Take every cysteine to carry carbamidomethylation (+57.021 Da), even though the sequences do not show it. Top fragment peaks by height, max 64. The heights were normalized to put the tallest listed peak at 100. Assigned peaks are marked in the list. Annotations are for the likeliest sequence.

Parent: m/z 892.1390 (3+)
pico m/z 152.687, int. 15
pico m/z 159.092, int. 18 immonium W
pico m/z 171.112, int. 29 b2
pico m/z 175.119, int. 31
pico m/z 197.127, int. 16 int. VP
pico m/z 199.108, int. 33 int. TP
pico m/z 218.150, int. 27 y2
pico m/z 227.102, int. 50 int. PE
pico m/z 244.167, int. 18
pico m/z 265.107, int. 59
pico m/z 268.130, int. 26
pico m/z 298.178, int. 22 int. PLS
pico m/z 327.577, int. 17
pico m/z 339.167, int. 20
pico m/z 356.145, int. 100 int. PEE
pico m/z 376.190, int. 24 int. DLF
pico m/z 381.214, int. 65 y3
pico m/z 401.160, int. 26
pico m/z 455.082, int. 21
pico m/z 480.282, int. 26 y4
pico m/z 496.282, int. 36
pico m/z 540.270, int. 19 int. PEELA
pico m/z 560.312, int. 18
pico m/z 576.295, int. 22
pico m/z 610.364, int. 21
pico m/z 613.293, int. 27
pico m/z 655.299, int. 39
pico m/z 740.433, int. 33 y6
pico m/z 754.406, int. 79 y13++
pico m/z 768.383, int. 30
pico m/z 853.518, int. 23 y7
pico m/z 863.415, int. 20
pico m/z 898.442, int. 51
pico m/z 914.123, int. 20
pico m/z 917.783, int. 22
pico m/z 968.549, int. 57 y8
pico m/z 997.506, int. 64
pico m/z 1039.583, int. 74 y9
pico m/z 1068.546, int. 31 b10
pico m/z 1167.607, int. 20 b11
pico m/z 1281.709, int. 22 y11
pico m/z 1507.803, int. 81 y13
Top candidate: AVPSTPLSWEVPEELADLFIVYAK (good)
Modified residues: none; Formula: C127H192N26O37; Precursor mass error: +0.4 ppm; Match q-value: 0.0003; Order taken from the database: A1-V2, P3-E10, P12-E13, E14-L15, F19-I20, A23-K24

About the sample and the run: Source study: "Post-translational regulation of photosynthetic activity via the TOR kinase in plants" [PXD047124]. Organism of origin: Nicotiana benthamiana. Sample conditions: material: leaf; treatment: biotin labelling; time: 30 min; extract: streptavidin enrichment of biotinylated proteins. Proteins were digested with trypsin. The spectra come from Q Exactive, and fragmentation was by HCD.